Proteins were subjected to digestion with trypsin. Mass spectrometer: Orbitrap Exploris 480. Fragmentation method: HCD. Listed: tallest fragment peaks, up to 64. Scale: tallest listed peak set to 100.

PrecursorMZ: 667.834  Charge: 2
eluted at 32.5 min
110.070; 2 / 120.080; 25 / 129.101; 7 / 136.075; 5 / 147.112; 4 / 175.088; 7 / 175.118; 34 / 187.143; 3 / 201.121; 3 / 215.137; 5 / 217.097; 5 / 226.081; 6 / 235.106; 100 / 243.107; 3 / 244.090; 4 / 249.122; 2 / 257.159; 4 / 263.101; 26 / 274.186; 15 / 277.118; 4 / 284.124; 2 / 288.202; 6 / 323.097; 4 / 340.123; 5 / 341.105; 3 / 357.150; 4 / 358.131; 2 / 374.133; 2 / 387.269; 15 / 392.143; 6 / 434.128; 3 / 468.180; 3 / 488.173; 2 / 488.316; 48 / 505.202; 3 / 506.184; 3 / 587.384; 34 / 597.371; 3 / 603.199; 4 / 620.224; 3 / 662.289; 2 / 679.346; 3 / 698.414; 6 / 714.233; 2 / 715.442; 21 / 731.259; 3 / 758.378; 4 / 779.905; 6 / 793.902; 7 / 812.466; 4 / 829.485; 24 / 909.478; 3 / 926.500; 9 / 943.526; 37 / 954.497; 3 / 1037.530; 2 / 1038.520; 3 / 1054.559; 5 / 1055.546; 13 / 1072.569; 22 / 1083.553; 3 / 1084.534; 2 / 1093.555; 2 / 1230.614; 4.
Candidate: DFENNQVTLVR (very high)
Calculated monoisotopic mass: 1333.6626 Da
Explained intensity: 84%
Backbone bonds with an ion: 9 of 10
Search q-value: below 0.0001
Order not shown by the fragments: D1-F2
Ions assigned:
110.070; 2 "?" / 120.080; 25 "imm. F" / 129.101; 7 "?" / 136.075; 5 "?" / 147.112; 4 "?" / 175.088; 7 "?" / 175.118; 34 "y1" / 187.143; 3 "internal TL-CO" / 201.121; 3 "internal VT" / 215.137; 5 "internal TL" / 217.097; 5 "?" / 226.081; 6 "internal EN-H2O" / 235.106; 100 "a2" / 243.107; 3 "internal NQ" / 244.090; 4 "internal EN" / 249.122; 2 "internal FE-CO" / 257.159; 4 "y2-NH3" / 263.101; 26 "b2" / 274.186; 15 "y2" / 277.118; 4 "internal FE" / 284.124; 2 "?" / 288.202; 6 "?" / 323.097; 4 "?" / 340.123; 5 "internal ENN-H2O" / 341.105; 3 "?" / 357.150; 4 "internal NNQ" / 358.131; 2 "internal ENN" / 374.133; 2 "b3-H2O" / 387.269; 15 "y3" / 392.143; 6 "b3" / 434.128; 3 "?" / 468.180; 3 "?" / 488.173; 2 "b4-H2O" / 488.316; 48 "y4" / 505.202; 3 "internal FENN" / 506.184; 3 "b4" / 587.384; 34 "y5" / 597.371; 3 "?" / 603.199; 4 "b5-NH3" / 620.224; 3 "b5" / 662.289; 2 "?" / 679.346; 3 "?" / 698.414; 6 "y6-NH3" / 714.233; 2 "?" / 715.442; 21 "y6" / 731.259; 3 "b6-NH3" / 758.378; 4 "?" / 779.905; 6 "?" / 793.902; 7 "?" / 812.466; 4 "y7-NH3" / 829.485; 24 "y7" / 909.478; 3 "?" / 926.500; 9 "y8-NH3" / 943.526; 37 "y8" / 954.497; 3 "?" / 1037.530; 2 "?" / 1038.520; 3 "?" / 1054.559; 5 "y9-H2O" / 1055.546; 13 "y9-NH3" / 1072.569; 22 "y9" / 1083.553; 3 "?" / 1084.534; 2 "?" / 1093.555; 2 "?" / 1230.614; 4 "?".